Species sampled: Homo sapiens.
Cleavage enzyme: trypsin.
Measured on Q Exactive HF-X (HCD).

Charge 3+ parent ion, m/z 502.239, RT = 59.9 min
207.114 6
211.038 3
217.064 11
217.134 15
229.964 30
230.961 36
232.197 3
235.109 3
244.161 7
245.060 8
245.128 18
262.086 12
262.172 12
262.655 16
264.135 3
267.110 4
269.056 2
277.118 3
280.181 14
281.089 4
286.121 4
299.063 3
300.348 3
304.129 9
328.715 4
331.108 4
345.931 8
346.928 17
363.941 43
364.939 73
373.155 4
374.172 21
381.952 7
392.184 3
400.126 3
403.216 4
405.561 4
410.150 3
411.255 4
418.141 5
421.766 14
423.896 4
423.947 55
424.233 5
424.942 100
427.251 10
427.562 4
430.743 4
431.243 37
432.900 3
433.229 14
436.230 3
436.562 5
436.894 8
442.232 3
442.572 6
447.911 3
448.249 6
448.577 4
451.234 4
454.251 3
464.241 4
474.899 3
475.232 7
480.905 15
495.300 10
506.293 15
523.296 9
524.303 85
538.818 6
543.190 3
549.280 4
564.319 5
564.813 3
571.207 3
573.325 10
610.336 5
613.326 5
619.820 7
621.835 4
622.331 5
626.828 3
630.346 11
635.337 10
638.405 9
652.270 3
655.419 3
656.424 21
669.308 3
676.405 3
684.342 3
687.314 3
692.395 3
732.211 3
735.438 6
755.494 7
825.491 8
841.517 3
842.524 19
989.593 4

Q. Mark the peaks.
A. {"y2 +EK(+4.03)": 280.181, "y3 +F": 427.251, "y4 +P": 524.303, "y4^2": 262.655, "y5 +K(+4.03)": 656.424, "y5^2": 328.715, "y6 +V": 755.494, "y7 +S": 842.524, "y7^2": 421.766, "y8 +F": 989.593, "y8^2": 495.300, "y9^2 +S": 538.818, "b2 +M(+15.99)N": 262.086, "y2-18": 262.172, "y4-18": 506.293, "y7-17": 825.491, "y10-98^2": 573.325, "y11-98^2": 630.346, "b2-17": 245.060, "b3-98": 331.108, "b4-98": 418.141, "b6-18": 732.211, "precursor-64^3": 480.905, "internal PFE": 374.172}

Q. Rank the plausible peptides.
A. M(+15.99)NS(+79.97)SFSVK(+4.03)PFEK(+4.03)
Probability: 0.95
Alternative assignments: none close

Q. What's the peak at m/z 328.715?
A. m/z 328.715: y5^2, the last 5 residues (KPFEK), charge 2+.

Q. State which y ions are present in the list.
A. y2, y3, y4, y5, y6, y7, y8 and y9.

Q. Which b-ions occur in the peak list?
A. b2.

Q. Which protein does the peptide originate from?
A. C-myc promoter-binding protein (DENND4A, Q7Z401), residues 1149 to 1160.